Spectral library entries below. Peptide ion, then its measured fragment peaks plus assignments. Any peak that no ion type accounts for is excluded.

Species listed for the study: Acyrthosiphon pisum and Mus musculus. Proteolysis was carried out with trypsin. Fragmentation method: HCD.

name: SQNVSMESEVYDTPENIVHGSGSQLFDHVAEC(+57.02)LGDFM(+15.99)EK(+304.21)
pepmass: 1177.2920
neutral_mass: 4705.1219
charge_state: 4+
peaks:
  110.0713: 24  # H immonium
  120.0809: 4  # F immonium
  136.0757: 6  # Y immonium
  186.1238: 23  # int(NV-CO)
  191.0851: 6  # int(SM-CO)
  199.0714: 15  # b2-NH3
  214.1188: 13  # int(NV)
  216.0980: 100  # b2
  217.0821: 10  # int(ES)
  219.0799: 6  # int(SM)
  237.1348: 4  # int(VH)
  243.1089: 4  # int(QN)
  261.0907: 4  # int(ME)
  283.1404: 8  # int(NVS-H2O)
  301.1511: 6  # int(NVS)
  305.2147: 6  # cleaved tag
  313.1146: 14  # b3-NH3
  316.1506: 6  # int(SEV)
  328.1144: 5  # int(ESE-H2O)
  330.1411: 60  # b3
  341.1460: 11  # int(PEN)
  346.1249: 4  # int(ESE)
  348.1227: 9  # int(SME)
  380.1455: 4  # int(YDT)
  401.2148: 17  # a4
  412.1831: 7  # b4-NH3
  429.2098: 22  # b4
  445.1938: 3  # int(ESEV)
  451.3206: 25  # y1
  454.2304: 7  # int(PENI)
  498.2313: 5  # b5-H2O
  499.2115: 4  # b5-NH3
  516.2422: 7  # b5
  553.3005: 4  # int(PENIV)
  580.3635: 16  # y2
  629.2725: 5  # b6-H2O
  663.4008: 11  # y3-CH4SO
  690.3583: 4  # int(PENIVH)
  727.3989: 9  # y3
  759.2988: 4  # b7-NH3
  776.3256: 4  # b7
  810.4689: 16  # y4-CH4SO
  846.4216: 5  # y12-CH4SO²⁺
  874.4687: 18  # y4
  878.4249: 6  # y12²⁺
  925.4971: 5  # y5-CH4SO
  982.5187: 18  # y6-CH4SO
  989.4944: 6  # y5
  1046.5164: 23  # y6
  1095.6025: 6  # y7-CH4SO
  1159.6012: 7  # y7
  1242.0958: 8  # y20-CH4SO²⁺
  1255.6311: 7  # y8-CH4SO
  1274.0964: 8  # y20²⁺
  1274.5980: 14  # y20²⁺ M+1
  1310.6271: 8  # y21-CH4SO²⁺
  1311.1296: 15  # y21-CH4SO²⁺ M+1
  1319.6309: 8  # y8
  1342.6265: 9  # y21²⁺
  1343.1271: 17  # y21²⁺ M+1
  1360.1609: 4  # y22-CH4SO²⁺
  1360.6644: 7  # y22-CH4SO²⁺ M+1
  1384.6726: 7  # y9-CH4SO
  1392.1602: 4  # y22²⁺
  1392.6603: 10  # y22²⁺ M+1
  1448.6780: 5  # y9
  1455.7136: 10  # y10-CH4SO
  1519.7098: 11  # y10
  1618.7732: 5  # y11
Estimated probability: 99%

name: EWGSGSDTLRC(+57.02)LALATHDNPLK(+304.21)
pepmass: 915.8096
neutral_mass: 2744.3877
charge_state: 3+
peaks:
  110.0713: 73  # H immonium
  159.0917: 8  # W immonium
  211.1190: 3  # int(TH-CO)
  239.1141: 7  # int(TH)
  253.0934: 14  # int(HD)
  288.1346: 16  # a2
  298.1189: 10  # b2-H2O
  305.2147: 7  # cleaved tag
  316.1294: 4  # b2
  331.2325: 4  # y3²⁺
  354.1412: 8  # int(THD)
  367.1365: 8  # int(HDN)
  425.1789: 5  # int(ATHD)
  451.3205: 50  # y1
  468.1845: 5  # int(THDN)
  514.2969: 14  # y6²⁺
  564.4047: 18  # y2
  564.8209: 4  # y7²⁺
  643.4474: 3  # y3-H2O
  661.4574: 100  # y3
  708.3235: 3  # b13-H2O²⁺
  717.3264: 4  # b13²⁺
  758.4741: 5  # y4-NH3
  775.5005: 38  # y4
  890.5279: 31  # y5
  909.8005: 4  # prec-H2O³⁺
  910.1340: 13  # prec-NH3³⁺
  976.9496: 5  # b18-H2O²⁺
  977.4518: 8  # b18-NH3²⁺
  985.9570: 10  # b18²⁺
  986.4563: 14  # b18²⁺ M+1
  1027.5889: 8  # y6
  1033.9725: 5  # b19-H2O²⁺
  1034.4724: 9  # b19-NH3²⁺
  1042.9779: 9  # b19²⁺
  1043.4790: 16  # b19²⁺ M+1
  1071.4861: 3  # b10-H2O
  1128.6350: 4  # y7
  1199.6763: 3  # y8
  1215.6422: 4  # y20²⁺
  1216.1434: 10  # y20²⁺ M+1
  1334.6173: 3  # a12
  1362.6110: 4  # b12
  1405.6527: 4  # a13
  1415.6388: 5  # b13-H2O
  1433.6494: 10  # b13
  1518.7390: 6  # a14
  1528.7240: 3  # b14-H2O
  1546.7344: 11  # b14
  1589.7758: 7  # a15
  1599.7620: 4  # b15-H2O
  1617.7705: 11  # b15
  1690.8243: 6  # a16
  1700.8071: 6  # b16-H2O
  1701.8098: 8  # b16-H2O M+1
  1718.8182: 9  # b16
Estimated probability: 90%

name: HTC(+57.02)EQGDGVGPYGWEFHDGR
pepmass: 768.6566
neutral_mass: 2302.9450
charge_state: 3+
peaks:
  110.0713: 79  # H immonium
  120.0808: 12  # F immonium
  136.0756: 12  # Y immonium
  157.1085: 7  # y1-H2O
  158.0924: 9  # y1-NH3
  159.0917: 19  # W immonium
  175.1190: 100  # y1
  232.1405: 54  # y2
  239.1140: 16  # b2
  318.1450: 8  # int(GPY)
  347.1677: 15  # y3
  484.2264: 20  # y4
  528.1870: 13  # b4
  631.2948: 42  # y5
  656.2458: 12  # b5
  760.3371: 42  # y6
  810.2836: 7  # b7-H2O
  828.2934: 16  # b7
  867.3050: 13  # b8-H2O
  885.3156: 48  # b8
  946.4169: 30  # y7
  956.3897: 15  # a9
  966.3730: 8  # b9-H2O
  984.3850: 18  # b9
  1003.4385: 73  # y8
  1023.3939: 11  # b10-H2O
  1041.4060: 32  # b10
  1166.5022: 30  # y9
  1263.5511: 20  # y10
  1320.5760: 32  # y11
Estimated probability: 99%